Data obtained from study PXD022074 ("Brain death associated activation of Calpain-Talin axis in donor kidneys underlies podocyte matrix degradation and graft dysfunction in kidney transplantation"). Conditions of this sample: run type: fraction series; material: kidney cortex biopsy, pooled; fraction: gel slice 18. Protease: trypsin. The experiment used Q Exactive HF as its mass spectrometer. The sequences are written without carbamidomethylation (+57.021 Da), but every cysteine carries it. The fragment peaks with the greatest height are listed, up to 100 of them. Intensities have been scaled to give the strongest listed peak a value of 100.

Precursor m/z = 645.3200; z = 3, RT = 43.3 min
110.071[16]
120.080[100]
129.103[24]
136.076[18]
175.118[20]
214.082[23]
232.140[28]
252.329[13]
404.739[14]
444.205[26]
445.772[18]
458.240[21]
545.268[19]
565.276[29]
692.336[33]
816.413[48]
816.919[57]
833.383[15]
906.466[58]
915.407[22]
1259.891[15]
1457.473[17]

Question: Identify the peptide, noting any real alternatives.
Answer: GSSAGFDRHITIFSPEGR
Confidence: almost certain

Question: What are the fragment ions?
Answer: {"110.071": "imm H", "120.080": "imm F", "175.118": "y1", "214.082": "b3-H2O", "232.140": "y2", "458.240": "y4", "545.268": "y5", "565.276": "b11 2+", "692.336": "y6", "816.413": "y14 2+", "816.919": "y14 2+ iso1", "906.466": "y8", "915.407": "b9"}